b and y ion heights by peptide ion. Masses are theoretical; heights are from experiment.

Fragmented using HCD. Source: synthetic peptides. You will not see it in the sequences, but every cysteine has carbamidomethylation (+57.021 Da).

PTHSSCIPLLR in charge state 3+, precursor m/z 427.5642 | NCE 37
<pre>
175.119 (27) [y1]
212.103 (2) [b4^2]
249.674 (9) [y4^2]
255.619 (2) [b5^2]
288.203 (11) [y2]
335.634 (1) [b6^2]
336.167 (6) [b3]
401.287 (19) [y3]
423.199 (6) [b4]
498.340 (100) [y4]
510.231 (5) [b5]
611.424 (2) [y5]
670.261 (8) [b6]
</pre>

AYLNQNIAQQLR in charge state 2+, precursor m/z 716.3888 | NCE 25
<pre>
175.119 (22) [y1]
235.108 (57) [b2]
288.203 (18) [y2]
348.192 (22) [b3]
416.262 (28) [y3]
462.235 (12) [b4]
485.775 (6) [y8^2]
542.797 (22) [y9^2]
544.320 (35) [y4]
590.293 (13) [b5]
599.339 (41) [y10^2]
615.357 (100) [y5]
680.870 (4) [y11^2]
704.336 (9) [b6]
728.441 (34) [y6]
817.420 (11) [b7]
842.484 (51) [y7]
888.457 (4) [b8]
970.543 (35) [y8]
1016.516 (3) [b9]
1084.586 (46) [y9]
1197.670 (13) [y10]
1257.659 (3) [b11]
</pre>

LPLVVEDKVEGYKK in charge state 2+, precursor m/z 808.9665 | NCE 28
<pre>
147.113 (9) [y1]
211.144 (38) [b2]
275.208 (11) [y2]
324.228 (32) [b3]
423.297 (26) [b4]
438.271 (3) [y3]
495.293 (12) [y4]
522.365 (10) [b5]
597.822 (4) [y10^2]
624.335 (11) [y5]
647.356 (15) [y11^2]
651.408 (6) [b6]
671.866 (2) [b12^2]
703.898 (14) [y12^2]
723.404 (8) [y6]
735.914 (15) [b13^2]
752.424 (100) [y13^2]
766.435 (8) [b7]
851.499 (15) [y7]
894.529 (2) [b8]
966.525 (15) [y8]
993.598 (5) [b9]
1095.568 (33) [y9]
1122.641 (6) [b10]
1179.662 (2) [b11]
1194.636 (53) [y10]
1293.705 (24) [y11]
1342.725 (7) [b12]
1406.789 (16) [y12]
1470.820 (2) [b13]
1503.842 (3) [y13]
</pre>

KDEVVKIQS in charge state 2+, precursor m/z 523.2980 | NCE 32
<pre>
106.050 (14) [y1]
234.108 (44) [y2]
244.129 (38) [b2]
347.193 (16) [y3]
350.205 (4) [b6^2]
373.172 (16) [b3]
406.747 (8) [b7^2]
470.777 (24) [b8^2]
472.240 (28) [b4]
475.287 (54) [y4]
571.309 (100) [b5]
574.356 (38) [y5]
673.424 (22) [y6]
699.404 (36) [b6]
802.467 (34) [y7]
812.488 (54) [b7]
917.494 (62) [y8]
</pre>

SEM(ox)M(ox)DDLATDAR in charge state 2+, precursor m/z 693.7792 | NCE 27
<pre>
175.119 (6) [y1]
217.082 (10) [b2]
246.156 (39) [y2]
361.183 (16) [y3]
364.117 (16) [b3]
462.231 (33) [y4]
511.153 (6) [b4]
512.224 (2) [y9^2]
533.268 (43) [y5]
585.742 (100) [y10^2]
626.180 (6) [b5]
646.352 (20) [y6]
650.263 (4) [y11^2]
741.207 (7) [b6]
761.379 (20) [y7]
854.291 (5) [b7]
876.406 (33) [y8]
925.328 (6) [b8]
1023.441 (30) [y9]
1026.375 (2) [b9]
1141.402 (1) [b10]
1170.477 (8) [y10]
</pre>

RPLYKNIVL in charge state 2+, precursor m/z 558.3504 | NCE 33
<pre>
132.102 (7) [y1]
231.170 (34) [y2]
254.161 (8) [b2]
329.705 (5) [b5^2]
367.245 (17) [b3]
386.727 (54) [b6^2]
443.269 (83) [b7^2]
492.803 (34) [b8^2]
530.309 (53) [b4]
586.392 (2) [y5]
658.404 (100) [b5]
772.446 (64) [b6]
885.531 (34) [b7]
984.599 (4) [b8]
</pre>